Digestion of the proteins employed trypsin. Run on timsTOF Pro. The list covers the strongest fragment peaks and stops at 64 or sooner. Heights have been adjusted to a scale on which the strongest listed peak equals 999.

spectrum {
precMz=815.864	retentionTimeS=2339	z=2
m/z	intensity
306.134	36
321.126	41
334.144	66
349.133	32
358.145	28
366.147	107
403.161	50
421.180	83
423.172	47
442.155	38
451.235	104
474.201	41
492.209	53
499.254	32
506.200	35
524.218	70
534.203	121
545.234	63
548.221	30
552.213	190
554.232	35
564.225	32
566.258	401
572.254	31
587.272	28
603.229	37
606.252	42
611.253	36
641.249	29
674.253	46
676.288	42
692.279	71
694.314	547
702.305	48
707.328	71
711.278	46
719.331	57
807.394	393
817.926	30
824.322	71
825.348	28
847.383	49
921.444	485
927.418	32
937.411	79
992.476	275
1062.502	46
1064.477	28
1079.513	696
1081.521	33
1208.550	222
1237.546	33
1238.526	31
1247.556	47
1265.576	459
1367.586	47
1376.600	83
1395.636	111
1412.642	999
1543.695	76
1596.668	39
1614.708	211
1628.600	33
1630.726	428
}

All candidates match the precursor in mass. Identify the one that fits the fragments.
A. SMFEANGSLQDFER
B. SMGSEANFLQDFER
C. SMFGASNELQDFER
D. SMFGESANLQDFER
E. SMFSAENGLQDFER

Answer: D
Totals of matched b and y ions: 10 for A, 8 for B, 12 for C, 16 for D and 11 for E.

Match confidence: secure
Ion assignments:
366.147,b3
423.172,b4
451.235,y3
524.218,a5
534.203,b5-H2O
552.213,b5
566.258,y4
692.279,b7-H2O
694.314,y5
807.394,y6
824.322,b8
921.444,y7
937.411,b9
992.476,y8
1062.502,y9-NH3
1079.513,y9
1208.550,y10
1247.556,y11-H2O
1265.576,y11
1395.636,y12-NH3
1412.642,y12
1543.695,y13
1630.726,precursor